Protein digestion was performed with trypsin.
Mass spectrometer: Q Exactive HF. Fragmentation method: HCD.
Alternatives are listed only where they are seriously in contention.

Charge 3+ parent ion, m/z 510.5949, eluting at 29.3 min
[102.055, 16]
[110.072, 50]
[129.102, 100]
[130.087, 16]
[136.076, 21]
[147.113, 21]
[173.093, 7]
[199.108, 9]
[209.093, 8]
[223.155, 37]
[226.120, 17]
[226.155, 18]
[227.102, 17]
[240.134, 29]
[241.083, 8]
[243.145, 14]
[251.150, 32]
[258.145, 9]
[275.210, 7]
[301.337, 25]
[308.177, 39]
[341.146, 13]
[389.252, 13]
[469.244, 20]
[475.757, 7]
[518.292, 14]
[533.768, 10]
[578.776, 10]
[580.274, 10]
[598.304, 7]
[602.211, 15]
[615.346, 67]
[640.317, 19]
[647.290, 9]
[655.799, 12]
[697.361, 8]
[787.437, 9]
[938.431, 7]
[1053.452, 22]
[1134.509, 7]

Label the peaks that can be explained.
102.055 -> immonium E, 110.072 -> immonium H, 129.102 -> y1-H2O, 130.087 -> y1-NH3, 136.076 -> immonium Y, 147.113 -> y1, 223.155 -> a2, 226.120 -> b4²⁺, 243.145 -> y2-H2O, 251.150 -> b2, 475.757 -> y8²⁺, 578.776 -> b10²⁺, 580.274 -> b5, 640.317 -> y11²⁺, 787.437 -> y7

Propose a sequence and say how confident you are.
HLAEEYGERAINK 99%

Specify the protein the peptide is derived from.
WD repeat-containing protein 44 (Wdr44, Q6NVE8), residues 443 to 455.

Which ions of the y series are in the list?
y1, y7, y8 and y11.

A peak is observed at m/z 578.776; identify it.
The signal at m/z 578.776 corresponds to b10²⁺, namely the first 10 residues (HLAEEYGERA), charge 2+.